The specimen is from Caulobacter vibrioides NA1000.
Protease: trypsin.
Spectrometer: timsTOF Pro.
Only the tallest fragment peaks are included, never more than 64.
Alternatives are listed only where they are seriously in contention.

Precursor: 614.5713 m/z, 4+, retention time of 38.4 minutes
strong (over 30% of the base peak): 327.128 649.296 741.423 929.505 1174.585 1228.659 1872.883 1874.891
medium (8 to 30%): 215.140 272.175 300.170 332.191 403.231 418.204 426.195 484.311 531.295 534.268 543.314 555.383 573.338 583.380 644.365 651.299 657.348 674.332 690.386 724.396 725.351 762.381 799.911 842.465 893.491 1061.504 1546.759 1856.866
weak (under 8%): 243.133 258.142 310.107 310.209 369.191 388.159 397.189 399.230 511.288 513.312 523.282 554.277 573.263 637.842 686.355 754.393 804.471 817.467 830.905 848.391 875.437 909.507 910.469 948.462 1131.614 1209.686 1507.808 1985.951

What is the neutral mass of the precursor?
M = (m/z − 1.00728) × 4 = 2454.256 Da.

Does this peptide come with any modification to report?
No, none to report.

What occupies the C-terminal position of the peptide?
Lysine (K).

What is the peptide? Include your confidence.
VKELIPDNPHLHNWLDMAGQK 99%

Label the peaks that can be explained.
y2-17 = 258.142, int. PDN = 327.128, y3 = 332.191, y4 = 403.231, int. KELI = 484.311, y5 = 534.268, y14^3+ = 554.277, a5 = 555.383, b5 = 583.380, y6 = 649.296, y12^2+ = 725.351, b13^2+ = 754.393, y7 = 762.381, y14^2+ = 830.905, b8 = 909.507, y8 = 948.462, b13 = 1507.808, y13 = 1546.759, y16 = 1872.883, y17 = 1985.951

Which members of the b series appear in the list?
b5, b8 and b13.

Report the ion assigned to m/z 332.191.
Ion: y3. m/z: 332.191. Corresponds to the last 3 residues (GQK), charge 1+.

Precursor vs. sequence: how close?
+3.4 ppm, based on a calculated m/z of 614.5692.